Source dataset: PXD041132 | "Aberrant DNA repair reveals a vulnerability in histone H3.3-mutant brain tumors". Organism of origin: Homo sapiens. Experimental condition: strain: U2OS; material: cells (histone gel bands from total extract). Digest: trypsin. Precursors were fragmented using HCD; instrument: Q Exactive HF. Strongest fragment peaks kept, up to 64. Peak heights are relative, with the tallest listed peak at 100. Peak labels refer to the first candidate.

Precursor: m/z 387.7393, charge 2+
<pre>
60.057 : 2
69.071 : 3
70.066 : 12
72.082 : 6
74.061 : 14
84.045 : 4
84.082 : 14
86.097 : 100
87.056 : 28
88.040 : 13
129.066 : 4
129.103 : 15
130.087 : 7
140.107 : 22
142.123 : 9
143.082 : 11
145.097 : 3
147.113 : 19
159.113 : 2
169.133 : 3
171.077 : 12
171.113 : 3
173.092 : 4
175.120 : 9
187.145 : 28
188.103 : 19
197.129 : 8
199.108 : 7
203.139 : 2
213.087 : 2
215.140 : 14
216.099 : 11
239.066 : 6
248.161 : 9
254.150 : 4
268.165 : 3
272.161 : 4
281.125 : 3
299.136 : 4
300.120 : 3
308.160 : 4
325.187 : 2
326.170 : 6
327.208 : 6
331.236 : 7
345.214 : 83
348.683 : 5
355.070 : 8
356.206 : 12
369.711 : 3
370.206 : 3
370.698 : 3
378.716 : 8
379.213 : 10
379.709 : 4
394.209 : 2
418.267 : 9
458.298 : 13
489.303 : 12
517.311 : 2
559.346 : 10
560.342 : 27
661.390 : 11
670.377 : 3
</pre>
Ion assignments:
* 74.061 = imm. T
* 84.082 = imm. K-NH3
* 86.097 = imm. L/I
* 129.103 = y1-H2O
* 130.087 = y1-NH3
* 147.113 = y1
* 187.145 = a2
* 197.129 = b2-H2O
* 215.140 = b2
* 268.165 = b3-H2O
* 272.161 = y5-NH3(2+)
* 331.236 = y2
* 418.267 = y3
* 489.303 = y4
* 560.342 = y5
* 661.390 = y6
Peptide: ITAASK[Propionyl]K
Certainty: good
Not ruled out: -
Mods: propionylation on K6
Elemental formula: C34H63N9O11
Mass error: -0.8 ppm
Explained intensity: 42%
Cleavages seen: 6 of 6
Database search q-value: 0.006
Taxon: Homo sapiens
Measured neutral mass: 773.464 Da
Stretches of unproven order: none